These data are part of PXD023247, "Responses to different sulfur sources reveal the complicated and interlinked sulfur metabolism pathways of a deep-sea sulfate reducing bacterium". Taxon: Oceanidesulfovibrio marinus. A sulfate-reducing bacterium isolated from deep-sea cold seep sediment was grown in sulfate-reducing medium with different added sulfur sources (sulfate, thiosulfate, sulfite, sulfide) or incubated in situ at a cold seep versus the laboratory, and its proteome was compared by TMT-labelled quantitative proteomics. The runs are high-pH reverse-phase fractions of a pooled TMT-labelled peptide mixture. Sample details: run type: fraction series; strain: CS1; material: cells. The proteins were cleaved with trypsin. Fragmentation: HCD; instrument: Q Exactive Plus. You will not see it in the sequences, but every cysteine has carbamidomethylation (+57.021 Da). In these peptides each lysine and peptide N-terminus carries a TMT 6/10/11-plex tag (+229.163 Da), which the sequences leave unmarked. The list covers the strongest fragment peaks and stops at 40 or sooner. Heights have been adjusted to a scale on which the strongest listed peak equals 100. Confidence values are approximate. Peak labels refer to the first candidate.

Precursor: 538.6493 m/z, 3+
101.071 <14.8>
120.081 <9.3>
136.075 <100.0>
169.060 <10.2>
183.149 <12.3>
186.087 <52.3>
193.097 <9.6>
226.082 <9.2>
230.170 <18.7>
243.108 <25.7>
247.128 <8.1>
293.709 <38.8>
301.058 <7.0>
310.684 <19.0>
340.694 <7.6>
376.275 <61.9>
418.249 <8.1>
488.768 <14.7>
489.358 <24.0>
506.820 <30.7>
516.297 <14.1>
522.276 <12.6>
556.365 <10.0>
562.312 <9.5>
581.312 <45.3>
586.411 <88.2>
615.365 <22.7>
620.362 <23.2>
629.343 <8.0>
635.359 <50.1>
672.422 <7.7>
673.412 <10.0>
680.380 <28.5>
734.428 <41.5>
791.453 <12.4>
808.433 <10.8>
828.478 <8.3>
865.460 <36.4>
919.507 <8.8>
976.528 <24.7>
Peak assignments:
101.071 → immonium Q
136.075 → immonium Y
186.087 → internal QG
230.170 → tag ion
293.709 → y3++
376.275 → y1
418.249 → b2
489.358 → y2
581.312 → b3
586.411 → y3
680.380 → b4
808.433 → b5
865.460 → b6
Possible identities:
1. STYVQGYPLK 99%
Calculated monoisotopic mass: 1612.9230 Da
Mass error: +1.9 ppm
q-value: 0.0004
Source protein: Bacteriocin (DQK91_03030, A0A6P1ZMJ8)
Taxon: Oceanidesulfovibrio marinus
Specificity: one end was not made by the enzyme